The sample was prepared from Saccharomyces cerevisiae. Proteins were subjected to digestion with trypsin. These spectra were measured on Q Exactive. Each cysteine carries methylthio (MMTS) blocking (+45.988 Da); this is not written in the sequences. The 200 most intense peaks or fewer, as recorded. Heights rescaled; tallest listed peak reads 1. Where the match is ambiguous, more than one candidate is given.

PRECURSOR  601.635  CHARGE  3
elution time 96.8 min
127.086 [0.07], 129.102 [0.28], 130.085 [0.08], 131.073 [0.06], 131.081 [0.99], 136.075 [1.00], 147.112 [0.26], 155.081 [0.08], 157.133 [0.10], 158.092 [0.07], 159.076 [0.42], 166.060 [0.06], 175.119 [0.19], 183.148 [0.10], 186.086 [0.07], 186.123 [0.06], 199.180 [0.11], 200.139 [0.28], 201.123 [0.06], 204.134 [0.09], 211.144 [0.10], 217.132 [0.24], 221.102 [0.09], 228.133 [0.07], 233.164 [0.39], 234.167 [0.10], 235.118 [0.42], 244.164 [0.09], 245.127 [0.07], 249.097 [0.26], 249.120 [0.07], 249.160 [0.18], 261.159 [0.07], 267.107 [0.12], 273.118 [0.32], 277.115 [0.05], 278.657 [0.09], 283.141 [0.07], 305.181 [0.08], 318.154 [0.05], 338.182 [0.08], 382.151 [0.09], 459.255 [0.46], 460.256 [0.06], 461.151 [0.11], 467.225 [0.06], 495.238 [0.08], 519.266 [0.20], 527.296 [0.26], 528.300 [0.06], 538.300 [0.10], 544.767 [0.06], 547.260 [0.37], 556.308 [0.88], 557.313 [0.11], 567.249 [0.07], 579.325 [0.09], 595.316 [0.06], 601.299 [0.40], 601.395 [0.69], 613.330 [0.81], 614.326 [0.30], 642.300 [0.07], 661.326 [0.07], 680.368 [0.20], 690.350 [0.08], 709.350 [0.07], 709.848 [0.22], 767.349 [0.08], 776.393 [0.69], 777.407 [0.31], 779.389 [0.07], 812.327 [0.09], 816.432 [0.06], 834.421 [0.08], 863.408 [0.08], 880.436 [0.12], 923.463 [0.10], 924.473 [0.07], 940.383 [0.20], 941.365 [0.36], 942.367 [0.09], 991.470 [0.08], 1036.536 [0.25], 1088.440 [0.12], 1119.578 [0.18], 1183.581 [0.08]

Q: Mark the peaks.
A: {"127.086": "int. GP-CO", "129.102": "y1-H2O", "130.085": "y1-NH3", "131.081": "a2", "136.075": "immonium Y", "147.112": "y1", "155.081": "int. GP", "158.092": "int. AN-CO", "159.076": "b2", "183.148": "int. LP-CO", "186.086": "int. AN", "186.123": "y2-H2O", "200.139": "int. NL-CO", "204.134": "y2", "211.144": "int. LP", "228.133": "int. NL", "233.164": "int. LF-CO", "234.167": "int. LF-CO isotope", "235.118": "int. PH", "245.127": "a3", "261.159": "int. LF", "273.118": "b3", "278.657": "y6++", "305.181": "y3", "382.151": "int. PHM[Oxidation]", "459.255": "y5", "460.256": "y5 isotope", "495.238": "int. LPHM[Oxidation]", "538.300": "y6-H2O", "556.308": "y6", "557.313": "y6 isotope", "595.316": "y7-H2O", "613.330": "y7", "709.350": "y13++", "767.349": "b7", "776.393": "y8", "816.432": "b8-CH4SO", "863.408": "b8-NH3", "880.436": "b8", "923.463": "y9", "924.473": "y9 isotope", "1036.536": "y10", "1119.578": "y11-CH4SO", "1183.581": "y11"}

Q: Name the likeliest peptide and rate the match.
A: SANLPHM[Oxidation]LFYGPPGTGK
Match confidence: secure

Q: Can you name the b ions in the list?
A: b2, b3, b7 and b8.

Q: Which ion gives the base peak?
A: Ion: immonium Y. m/z: 136.075. Corresponds to the immonium ion of tyrosine.

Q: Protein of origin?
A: Replication factor C subunit 2 (RFC2, P40348), residues 55 to 71.

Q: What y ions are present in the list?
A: y1, y2, y3, y5, y6, y7, y8, y9, y10, y11 and y13.